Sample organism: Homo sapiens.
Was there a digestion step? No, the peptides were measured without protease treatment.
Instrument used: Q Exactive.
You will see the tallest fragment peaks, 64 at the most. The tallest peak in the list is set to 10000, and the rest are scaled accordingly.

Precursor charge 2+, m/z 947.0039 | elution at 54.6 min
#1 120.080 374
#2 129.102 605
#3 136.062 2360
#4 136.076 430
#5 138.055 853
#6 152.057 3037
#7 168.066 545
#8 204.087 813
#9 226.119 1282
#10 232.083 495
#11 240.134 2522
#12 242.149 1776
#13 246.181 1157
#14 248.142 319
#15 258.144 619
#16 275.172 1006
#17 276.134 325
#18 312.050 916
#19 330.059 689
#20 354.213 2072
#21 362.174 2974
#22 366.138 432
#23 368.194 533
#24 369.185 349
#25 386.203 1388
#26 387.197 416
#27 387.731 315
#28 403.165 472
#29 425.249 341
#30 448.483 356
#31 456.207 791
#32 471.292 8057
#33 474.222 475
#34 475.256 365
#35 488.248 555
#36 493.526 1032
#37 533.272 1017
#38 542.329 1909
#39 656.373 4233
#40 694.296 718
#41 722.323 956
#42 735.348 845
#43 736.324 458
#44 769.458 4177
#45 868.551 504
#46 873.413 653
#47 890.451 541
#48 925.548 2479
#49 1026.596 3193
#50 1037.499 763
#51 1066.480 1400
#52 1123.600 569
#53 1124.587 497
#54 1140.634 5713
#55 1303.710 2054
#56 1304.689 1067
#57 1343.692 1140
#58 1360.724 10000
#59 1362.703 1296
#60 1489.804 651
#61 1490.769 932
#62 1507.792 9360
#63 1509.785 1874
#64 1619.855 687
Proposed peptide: GSLQFGYNTGVINAPQKV
Chance of being right: 0.99
Modifications: none
Monoisotopic mass: 1891.9792 Da
Bond coverage: 12 of 17
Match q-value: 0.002
Taxon: Homo sapiens
Neutral mass: 1891.993 Da
Residues whose order the peaks leave open: G1-L3, G10-V11, P15-Q16, K17-V18
Matched peaks: y2 +KV (246.18), y4 +PQ (471.29), y5 +A (542.33), y6 +N (656.37), y7 +I (769.46), y9 +GV (925.55), y10 +T (1026.60), y11 +N (1140.63), y12 +Y (1303.71), y13 +G (1360.72), y14 +F (1507.79), b3 +GSL (258.14), b4 +Q (386.20), b5 +F (533.27), y13-17 (1343.69), y14-17 (1490.77), b3-18 (240.13), b4-18 (368.19), b7-18 (735.35), b7-17 (736.32), internal-PQ (226.12), internal-LQ (242.15), internal-QF-28 (248.14), internal-QF (276.13), internal-PQK (354.21), internal-APQK (425.25), F immonium (120.08), Y immonium (136.08)